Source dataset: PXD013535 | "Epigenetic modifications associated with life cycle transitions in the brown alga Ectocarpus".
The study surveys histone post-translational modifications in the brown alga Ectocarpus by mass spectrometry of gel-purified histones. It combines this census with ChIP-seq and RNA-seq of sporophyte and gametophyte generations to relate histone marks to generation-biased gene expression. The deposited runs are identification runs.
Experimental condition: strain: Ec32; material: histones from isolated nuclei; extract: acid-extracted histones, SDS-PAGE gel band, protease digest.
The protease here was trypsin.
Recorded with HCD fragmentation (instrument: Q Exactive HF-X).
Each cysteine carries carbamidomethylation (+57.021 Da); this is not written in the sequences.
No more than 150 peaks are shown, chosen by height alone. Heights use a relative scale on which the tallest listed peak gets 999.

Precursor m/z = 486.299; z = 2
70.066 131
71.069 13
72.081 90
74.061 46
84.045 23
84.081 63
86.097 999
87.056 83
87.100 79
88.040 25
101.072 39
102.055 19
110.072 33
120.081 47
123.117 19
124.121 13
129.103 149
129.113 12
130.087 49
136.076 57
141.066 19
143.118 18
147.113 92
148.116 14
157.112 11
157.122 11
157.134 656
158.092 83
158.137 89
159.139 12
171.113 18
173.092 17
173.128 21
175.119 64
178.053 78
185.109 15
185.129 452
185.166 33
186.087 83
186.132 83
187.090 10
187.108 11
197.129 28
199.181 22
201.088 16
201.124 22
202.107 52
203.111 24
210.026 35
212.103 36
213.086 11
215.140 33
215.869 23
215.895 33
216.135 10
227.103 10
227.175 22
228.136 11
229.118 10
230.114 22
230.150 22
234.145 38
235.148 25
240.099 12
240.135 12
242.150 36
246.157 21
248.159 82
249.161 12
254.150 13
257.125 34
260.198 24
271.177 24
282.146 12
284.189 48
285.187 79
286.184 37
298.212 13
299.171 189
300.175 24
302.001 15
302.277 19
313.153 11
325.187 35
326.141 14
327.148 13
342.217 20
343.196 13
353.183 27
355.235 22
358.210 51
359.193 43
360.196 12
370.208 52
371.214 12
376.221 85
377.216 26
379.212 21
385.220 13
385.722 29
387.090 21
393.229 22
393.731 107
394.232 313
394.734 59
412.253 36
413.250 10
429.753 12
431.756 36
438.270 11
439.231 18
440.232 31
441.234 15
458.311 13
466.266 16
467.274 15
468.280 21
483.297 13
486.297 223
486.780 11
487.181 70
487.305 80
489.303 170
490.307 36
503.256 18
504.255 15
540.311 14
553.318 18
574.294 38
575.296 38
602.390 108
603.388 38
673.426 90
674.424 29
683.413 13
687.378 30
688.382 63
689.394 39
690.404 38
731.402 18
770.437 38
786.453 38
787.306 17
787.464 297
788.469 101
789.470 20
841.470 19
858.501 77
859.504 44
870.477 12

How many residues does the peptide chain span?
A total of 9 residues.

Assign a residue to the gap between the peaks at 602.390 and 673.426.
Gap 71.036: alanine (A), residue mass 71.037.

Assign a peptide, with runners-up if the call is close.
1. LANALLQTK: almost certain, 99%

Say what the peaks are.
* 86.097 = immonium L/I
* 157.134 = a2
* 185.129 = b2
* 394.232 = y7++
* 787.464 = y7
* 486.297 = p++
* 299.171 = b3
* 489.303 = y4
* 129.103 = y1-H2O
* 602.390 = y5
* 788.469 = y7 13C
* 147.113 = y1
* 673.426 = y6
* 158.137 = a2 13C
* 376.221 = y3
* 87.056 = immonium N
* 186.087 = AN internal
* 158.092 = AN-CO internal
* 186.132 = b2 13C
* 248.159 = y2
* 87.100 = immonium L/I 13C
* 858.501 = y8
* 84.081 = immonium K-NH3
* 394.734 = y7++ 13C
* 370.208 = b4
* 358.210 = y3-H2O
* 130.087 = y1-NH3
* 74.061 = immonium T
* 859.504 = y8 13C
* 359.193 = y3-NH3
* 101.072 = immonium Q
* 603.388 = y5 13C
* 770.437 = y7-NH3
* 242.150 = LQ internal
* 412.253 = NALL internal
* 212.103 = QT-H2O internal
* 490.307 = y4 13C
* 325.187 = LQT-H2O internal
* 257.125 = ANA internal
* 385.722 = y7-NH3++
* 674.424 = y6 13C
* 353.183 = b4-NH3
* 271.177 = a3
* 300.175 = b3 13C
* 84.045 = immonium Q-NH3
* 227.175 = LL internal
* 230.150 = y2-H2O
* 355.235 = LLQ internal
* 230.114 = QT internal
* 199.181 = LL-CO internal
* 789.470 = y7 13C2
* 841.470 = y8-NH3
* 466.266 = b5-NH3
* 148.116 = y1 13C
* 483.297 = b5
* 298.212 = ALL internal
* 343.196 = LQT internal
* 360.196 = y3-NH3 13C
* 429.753 = y8++
* 159.139 = a2 13C2
* 371.214 = b4 13C
* 249.161 = y2 13C
* 282.146 = b3-NH3
* 187.090 = AN internal 13C

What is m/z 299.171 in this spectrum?
The signal at m/z 299.171 corresponds to b3, namely the first 3 residues (LAN), charge 1+.

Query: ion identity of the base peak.
The signal at m/z 86.097 corresponds to immonium L/I, namely the immonium ion of leucine or isoleucine.

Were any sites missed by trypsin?
Missed sites: 0.

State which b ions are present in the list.
b2, b3, b4 and b5.